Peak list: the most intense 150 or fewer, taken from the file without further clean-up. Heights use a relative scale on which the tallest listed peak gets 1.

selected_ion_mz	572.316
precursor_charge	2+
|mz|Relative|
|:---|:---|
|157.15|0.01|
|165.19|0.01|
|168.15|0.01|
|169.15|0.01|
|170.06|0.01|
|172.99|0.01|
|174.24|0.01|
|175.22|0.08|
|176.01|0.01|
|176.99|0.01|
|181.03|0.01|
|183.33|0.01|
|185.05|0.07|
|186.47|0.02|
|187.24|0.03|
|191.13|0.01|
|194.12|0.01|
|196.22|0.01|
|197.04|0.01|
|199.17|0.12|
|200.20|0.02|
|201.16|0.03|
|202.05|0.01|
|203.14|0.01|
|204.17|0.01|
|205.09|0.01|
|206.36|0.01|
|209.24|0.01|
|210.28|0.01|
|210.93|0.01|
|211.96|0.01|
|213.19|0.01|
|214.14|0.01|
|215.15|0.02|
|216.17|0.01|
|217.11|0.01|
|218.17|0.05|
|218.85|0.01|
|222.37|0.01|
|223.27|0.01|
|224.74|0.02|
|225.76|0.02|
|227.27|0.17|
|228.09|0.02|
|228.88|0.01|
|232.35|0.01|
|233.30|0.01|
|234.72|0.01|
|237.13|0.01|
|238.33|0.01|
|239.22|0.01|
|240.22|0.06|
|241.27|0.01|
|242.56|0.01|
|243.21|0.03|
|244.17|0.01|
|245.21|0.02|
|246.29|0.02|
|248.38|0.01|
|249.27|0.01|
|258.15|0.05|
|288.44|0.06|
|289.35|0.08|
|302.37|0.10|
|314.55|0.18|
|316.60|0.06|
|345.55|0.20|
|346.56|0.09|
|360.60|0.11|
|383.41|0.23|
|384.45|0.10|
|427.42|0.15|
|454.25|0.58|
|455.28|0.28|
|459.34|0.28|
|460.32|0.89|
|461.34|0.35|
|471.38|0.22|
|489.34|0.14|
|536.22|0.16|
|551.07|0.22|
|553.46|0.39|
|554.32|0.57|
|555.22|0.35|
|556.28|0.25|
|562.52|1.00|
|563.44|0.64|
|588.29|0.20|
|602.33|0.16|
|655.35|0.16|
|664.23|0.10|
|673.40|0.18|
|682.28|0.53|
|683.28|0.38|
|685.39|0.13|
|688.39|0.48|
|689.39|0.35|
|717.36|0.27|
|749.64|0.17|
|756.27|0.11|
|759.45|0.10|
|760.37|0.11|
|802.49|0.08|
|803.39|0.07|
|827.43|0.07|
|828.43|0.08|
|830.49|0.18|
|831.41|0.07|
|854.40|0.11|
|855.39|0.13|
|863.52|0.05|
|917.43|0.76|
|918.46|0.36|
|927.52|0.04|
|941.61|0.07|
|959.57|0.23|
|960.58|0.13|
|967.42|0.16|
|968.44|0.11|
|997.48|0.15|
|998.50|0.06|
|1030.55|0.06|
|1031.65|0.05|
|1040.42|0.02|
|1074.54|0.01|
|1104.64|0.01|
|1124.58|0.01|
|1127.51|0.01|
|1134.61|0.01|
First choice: ILDEALEAAAK - 0.99
Mods: none | Theoretical neutral mass: 1142.6183 Da | Matched intensity: 22% | Bond coverage: 9 of 10 | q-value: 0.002 | From protein: ATP-dependent Clp protease regulatory subunit (clpC, Q55662) | Protein positions: 366-376
Peak assignments:
* 199.17 = a2
* 201.16 = y2-NH3
* 218.17 = y2
* 227.27 = b2
* 245.21 = y5^2
* 289.35 = y3
* 459.34 = y9^2
* 471.38 = b4
* 489.34 = y5
* 602.33 = y6
* 655.35 = b6
* 673.40 = y7
* 802.49 = y8
* 827.43 = a8
* 855.39 = b8
* 917.43 = y9
* 918.46 = y9 13C
* 997.48 = b10
* 998.50 = b10 13C
* 1030.55 = y10

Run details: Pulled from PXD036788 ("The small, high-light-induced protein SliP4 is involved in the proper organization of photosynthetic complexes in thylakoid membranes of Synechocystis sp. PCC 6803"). The biological material was derived from Synechocystis sp. PCC 6803. Digestion was done with trypsin. Acquired on LTQ Orbitrap Velos. Expect fragment mass errors of up to 0.5 m/z.